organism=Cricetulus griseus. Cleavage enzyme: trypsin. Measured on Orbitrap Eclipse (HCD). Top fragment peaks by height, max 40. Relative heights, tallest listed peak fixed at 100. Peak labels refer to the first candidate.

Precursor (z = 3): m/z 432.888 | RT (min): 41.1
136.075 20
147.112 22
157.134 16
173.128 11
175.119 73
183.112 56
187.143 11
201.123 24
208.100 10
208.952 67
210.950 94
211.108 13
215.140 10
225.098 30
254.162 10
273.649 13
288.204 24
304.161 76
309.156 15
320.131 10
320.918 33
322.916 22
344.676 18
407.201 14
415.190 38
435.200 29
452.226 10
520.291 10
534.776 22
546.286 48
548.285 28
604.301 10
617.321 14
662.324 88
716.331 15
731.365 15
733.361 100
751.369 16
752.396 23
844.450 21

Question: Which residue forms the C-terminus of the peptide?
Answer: Arginine, written R.

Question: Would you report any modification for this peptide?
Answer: No modification to report.

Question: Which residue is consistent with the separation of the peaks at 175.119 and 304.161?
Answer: The observed gap, 129.042, agrees with the residue mass of glutamate (E), 129.043.

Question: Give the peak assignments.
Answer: y1 (175.12) | a2 (201.12) | y3-H2O++ (208.10) | b2-H2O (211.11) | internal-SH (225.10) | y4++ (273.65) | y2 (304.16) | y3-H2O (415.19) | b4-H2O (435.20) | internal-SHLN (452.23) | y9++ (534.78) | y4 (546.29) | b5-H2O (548.29) | y5 (617.32) | b6-H2O (662.32) | y6 (731.37) | b7-H2O (733.36) | b7 (751.37) | y7 (844.45)

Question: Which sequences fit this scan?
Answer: EVSHLNALEER (99%)

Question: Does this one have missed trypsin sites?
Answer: Missed cleavages: none.

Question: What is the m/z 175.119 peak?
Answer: m/z 175.119 is assigned as y1, that is, the last residue (R), charge 1+.

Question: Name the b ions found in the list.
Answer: b7.

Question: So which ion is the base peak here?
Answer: The ion observed at m/z 733.361 is b7-H2O. It represents the first 7 residues (EVSHLNA), charge 1+ after loss of water.